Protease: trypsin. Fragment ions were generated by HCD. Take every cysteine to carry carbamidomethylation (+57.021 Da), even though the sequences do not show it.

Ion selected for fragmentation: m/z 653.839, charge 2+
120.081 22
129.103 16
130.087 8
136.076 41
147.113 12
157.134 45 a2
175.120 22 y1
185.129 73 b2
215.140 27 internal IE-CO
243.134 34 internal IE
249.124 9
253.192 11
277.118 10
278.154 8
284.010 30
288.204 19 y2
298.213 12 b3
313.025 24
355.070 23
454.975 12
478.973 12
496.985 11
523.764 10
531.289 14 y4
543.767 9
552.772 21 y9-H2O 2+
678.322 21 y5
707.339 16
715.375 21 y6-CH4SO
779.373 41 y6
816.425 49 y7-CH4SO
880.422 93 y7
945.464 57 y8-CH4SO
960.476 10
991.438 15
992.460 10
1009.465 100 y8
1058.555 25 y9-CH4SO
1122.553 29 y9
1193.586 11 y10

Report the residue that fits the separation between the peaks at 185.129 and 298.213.
Taking the difference yields 113.084, in agreement with leucine or isoleucine (L/I), residue mass 113.084.

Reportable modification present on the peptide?
Yes, namely oxidation on M7.

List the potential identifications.
LAIETTM(+15.99)NEIR
Confidence: 0.99

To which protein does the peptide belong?
KICSTOR complex protein SZT2 (SZT2, Q5T011), residues 1688 to 1698.